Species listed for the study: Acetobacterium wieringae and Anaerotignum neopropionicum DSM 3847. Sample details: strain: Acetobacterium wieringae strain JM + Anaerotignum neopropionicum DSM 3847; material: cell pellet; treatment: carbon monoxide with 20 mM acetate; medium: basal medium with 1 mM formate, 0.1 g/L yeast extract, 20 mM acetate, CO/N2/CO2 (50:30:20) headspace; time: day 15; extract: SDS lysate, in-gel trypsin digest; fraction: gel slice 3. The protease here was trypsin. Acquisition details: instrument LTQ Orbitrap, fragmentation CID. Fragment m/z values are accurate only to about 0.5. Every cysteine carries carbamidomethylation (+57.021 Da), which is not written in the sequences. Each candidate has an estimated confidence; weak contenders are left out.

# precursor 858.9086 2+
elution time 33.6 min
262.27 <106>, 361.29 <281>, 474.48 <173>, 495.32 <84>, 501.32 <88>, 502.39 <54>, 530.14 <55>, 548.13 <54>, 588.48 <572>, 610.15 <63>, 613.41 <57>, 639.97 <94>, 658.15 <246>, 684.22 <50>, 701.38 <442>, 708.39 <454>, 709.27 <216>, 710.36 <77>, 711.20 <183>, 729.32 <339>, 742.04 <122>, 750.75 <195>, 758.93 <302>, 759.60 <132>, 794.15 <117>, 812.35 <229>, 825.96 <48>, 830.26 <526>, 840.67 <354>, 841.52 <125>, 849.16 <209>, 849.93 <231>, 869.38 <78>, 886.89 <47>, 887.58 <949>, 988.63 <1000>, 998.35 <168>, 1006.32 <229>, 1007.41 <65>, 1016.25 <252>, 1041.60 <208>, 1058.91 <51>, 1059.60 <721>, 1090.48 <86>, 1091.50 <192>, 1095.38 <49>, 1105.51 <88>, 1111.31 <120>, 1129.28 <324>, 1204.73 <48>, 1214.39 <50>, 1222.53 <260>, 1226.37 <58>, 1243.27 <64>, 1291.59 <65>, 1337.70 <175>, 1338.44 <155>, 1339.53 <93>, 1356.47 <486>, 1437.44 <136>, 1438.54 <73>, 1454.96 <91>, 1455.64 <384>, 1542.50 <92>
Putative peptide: TDYDYATGELNIVSR (near certain)
Modified residues: none; Elemental formula: C74H113N19O28; Mass error: +1.4 ppm; Matched intensity: 71%; Backbone bonds with an ion: 12 of 14; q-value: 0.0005; Residues whose order the peaks leave open: T1-D2, G8-E9
Peak labels:
| m/z | ion |
|---|---|
| 262.27 | y2+ |
| 361.29 | y3+ |
| 474.48 | y4+ |
| 495.32 | b4+ |
| 530.14 | y10++ |
| 588.48 | y5+ |
| 658.15 | b5+ |
| 684.22 | y6-NH3+ |
| 701.38 | y6+ |
| 711.20 | b6-H2O+ |
| 729.32 | b6+ |
| 742.04 | y13-H2O++ |
| 750.75 | y13++ |
| 812.35 | b7-H2O+ or y7-H2O+ |
| 830.26 | b7+ or y7+ |
| 849.93 | prec-H2O++ |
| 887.58 | y8+ |
| 988.63 | y9+ |
| 998.35 | b9-H2O+ |
| 1016.25 | b9+ |
| 1041.60 | y10-H2O+ |
| 1059.60 | y10+ |
| 1111.31 | b10-H2O+ |
| 1129.28 | b10+ |
| 1204.73 | y11-H2O+ |
| 1222.53 | y11+ |
| 1226.37 | b11-NH3+ |
| 1243.27 | b11+ |
| 1337.70 | y12+ |
| 1338.44 | b12-H2O+ |
| 1356.47 | b12+ |
| 1455.64 | b13+ |
| 1542.50 | b14+ |